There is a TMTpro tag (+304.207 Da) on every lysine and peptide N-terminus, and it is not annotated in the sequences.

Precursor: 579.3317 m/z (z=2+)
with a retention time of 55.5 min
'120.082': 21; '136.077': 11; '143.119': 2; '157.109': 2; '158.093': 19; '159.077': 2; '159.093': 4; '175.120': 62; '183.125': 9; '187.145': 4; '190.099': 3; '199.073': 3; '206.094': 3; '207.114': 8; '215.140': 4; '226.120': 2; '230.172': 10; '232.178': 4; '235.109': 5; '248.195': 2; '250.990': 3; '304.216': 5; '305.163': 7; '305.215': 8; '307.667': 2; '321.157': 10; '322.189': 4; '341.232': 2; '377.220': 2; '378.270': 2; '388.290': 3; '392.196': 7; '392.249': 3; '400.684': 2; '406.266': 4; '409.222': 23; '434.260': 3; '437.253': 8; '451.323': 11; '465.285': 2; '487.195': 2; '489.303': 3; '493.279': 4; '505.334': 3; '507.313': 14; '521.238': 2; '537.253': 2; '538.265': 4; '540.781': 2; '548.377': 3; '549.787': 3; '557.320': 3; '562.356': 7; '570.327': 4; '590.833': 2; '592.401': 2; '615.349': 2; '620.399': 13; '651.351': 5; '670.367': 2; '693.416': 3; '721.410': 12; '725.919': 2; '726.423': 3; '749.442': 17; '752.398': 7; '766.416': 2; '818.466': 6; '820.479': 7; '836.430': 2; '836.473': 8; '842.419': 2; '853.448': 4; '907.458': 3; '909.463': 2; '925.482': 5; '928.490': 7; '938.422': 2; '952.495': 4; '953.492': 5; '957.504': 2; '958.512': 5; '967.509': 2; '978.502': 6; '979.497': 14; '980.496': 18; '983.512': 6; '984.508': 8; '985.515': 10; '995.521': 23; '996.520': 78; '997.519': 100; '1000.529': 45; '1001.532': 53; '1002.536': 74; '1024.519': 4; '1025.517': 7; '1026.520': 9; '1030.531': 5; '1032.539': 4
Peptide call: TTIESFR (75%); or TTLESFR (20%)
I/L variants: identical fragment masses.
Observed mass: 1156.649 Da
Fragment annotation, taking the likeliest candidate: 175.120 y1 | 409.222 y3 | 120.082 F immonium | 158.093 y1-NH3 | 749.442 b4 | 507.313 b2 | 620.399 b3 | 836.473 b5 | 305.215 whole tag | 305.163 y2-NH3 | 752.398 y6 | 392.196 y3-NH3 | 818.466 b5-H2O | 651.351 y5 | 570.327 parent-H2O^2 | 538.265 y4 | 406.266 b1 | 322.189 y2 | 489.303 b2-H2O | 592.401 a3 | 157.109 y1-H2O | 378.270 a1 | 521.238 y4-NH3

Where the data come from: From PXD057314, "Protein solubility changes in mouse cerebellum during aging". The origin of the sample is Mus musculus. Sample conditions: run type: fraction series; material: cerebellum; fraction: 64. The protein sample was treated with trypsin for digestion. Acquisition details: instrument Orbitrap Exploris 480, fragmentation HCD.